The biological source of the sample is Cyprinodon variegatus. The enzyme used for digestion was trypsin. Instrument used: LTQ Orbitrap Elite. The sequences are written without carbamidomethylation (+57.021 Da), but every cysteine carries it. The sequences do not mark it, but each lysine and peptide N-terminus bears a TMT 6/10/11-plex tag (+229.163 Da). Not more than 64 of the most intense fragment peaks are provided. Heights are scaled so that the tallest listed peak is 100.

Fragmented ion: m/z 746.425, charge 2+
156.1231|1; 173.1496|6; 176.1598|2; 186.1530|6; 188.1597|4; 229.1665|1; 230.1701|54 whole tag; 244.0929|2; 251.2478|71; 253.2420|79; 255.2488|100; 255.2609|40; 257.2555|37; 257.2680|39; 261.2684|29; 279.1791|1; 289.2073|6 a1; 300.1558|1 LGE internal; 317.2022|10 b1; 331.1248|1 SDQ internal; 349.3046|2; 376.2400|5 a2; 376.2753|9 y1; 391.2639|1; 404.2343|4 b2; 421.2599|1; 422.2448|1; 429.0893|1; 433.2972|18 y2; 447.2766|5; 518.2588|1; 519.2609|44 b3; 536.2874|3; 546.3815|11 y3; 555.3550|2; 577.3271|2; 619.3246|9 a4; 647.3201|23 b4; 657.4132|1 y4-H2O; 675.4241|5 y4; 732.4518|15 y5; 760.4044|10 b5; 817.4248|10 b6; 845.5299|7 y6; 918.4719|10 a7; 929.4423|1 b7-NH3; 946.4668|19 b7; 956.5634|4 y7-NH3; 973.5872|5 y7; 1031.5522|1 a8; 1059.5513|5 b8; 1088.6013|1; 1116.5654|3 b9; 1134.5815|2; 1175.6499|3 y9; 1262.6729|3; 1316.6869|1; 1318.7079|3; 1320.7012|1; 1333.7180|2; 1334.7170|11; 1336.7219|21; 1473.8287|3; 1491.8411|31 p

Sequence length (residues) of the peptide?
10 amino acid residues.

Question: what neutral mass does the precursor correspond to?
Using (m/z − 1.00728) × 2, the mass is 1490.835 Da.

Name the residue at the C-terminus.
It is lysine (K).

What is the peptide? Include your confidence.
SSDQLGELGK, 99%

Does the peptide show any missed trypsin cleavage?
Zero missed sites.